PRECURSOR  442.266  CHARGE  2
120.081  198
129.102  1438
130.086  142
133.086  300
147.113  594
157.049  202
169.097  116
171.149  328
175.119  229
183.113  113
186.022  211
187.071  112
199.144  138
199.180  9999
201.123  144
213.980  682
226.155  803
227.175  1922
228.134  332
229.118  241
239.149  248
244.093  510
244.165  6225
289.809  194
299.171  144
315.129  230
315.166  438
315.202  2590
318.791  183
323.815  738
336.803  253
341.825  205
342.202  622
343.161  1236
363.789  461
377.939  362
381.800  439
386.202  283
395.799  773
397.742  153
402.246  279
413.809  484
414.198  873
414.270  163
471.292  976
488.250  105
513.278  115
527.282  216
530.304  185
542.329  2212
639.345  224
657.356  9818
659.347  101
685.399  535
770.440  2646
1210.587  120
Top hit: LLDAGVAPK (99%)
Mods: none
Formula: C40H70N10O12
Theoretical neutral mass: 882.5175 Da
Share of listed intensity explained: 81%
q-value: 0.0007
Source protein: Photosystem I P700 chlorophyll a apoprotein A1 (psaA, P29254)
Residues: 226-234
Protein's organism: Synechocystis sp.
Observed mass: 882.517 Da
Order not shown by the fragments: none
What each peak is: 199.180 is a(2), 657.356 is y(7), 244.165 is y(2), 770.440 is y(8), 315.202 is y(3), 542.329 is y(6), 227.175 is b(2), 129.102 is y(1)-H2O, 343.161 is int. DAGV, 471.292 is y(5), 226.155 is y(2)-H2O, 342.202 is b(3), 147.113 is y(1), 244.093 is int. DAG, 228.134 is int. AGV, 229.118 is int. LD, 639.345 is y(7)-H2O, 414.270 is y(4), 299.171 is int. AGVA, 201.123 is int. LD-CO, 130.086 is y(1)-NH3, 169.097 is int. AP, 187.071 is int. DA

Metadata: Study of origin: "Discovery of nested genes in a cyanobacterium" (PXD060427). Source species: Synechocystis sp. PCC 6803. Sample details: strain: PCC 6803 wild type; material: cells; genotype: wild type carrying rhamnose-inducible FLAG-tagged protein plasmid; medium: CD medium, high-density cultivation; time: 24 h after rhamnose induction; extract: anti-FLAG co-immunoprecipitation eluate. Digestion protease: trypsin. The peptides were measured on Q Exactive HF. Multiply charged fragments may be listed at their singly charged m/z, since the data were charge-deconvoluted.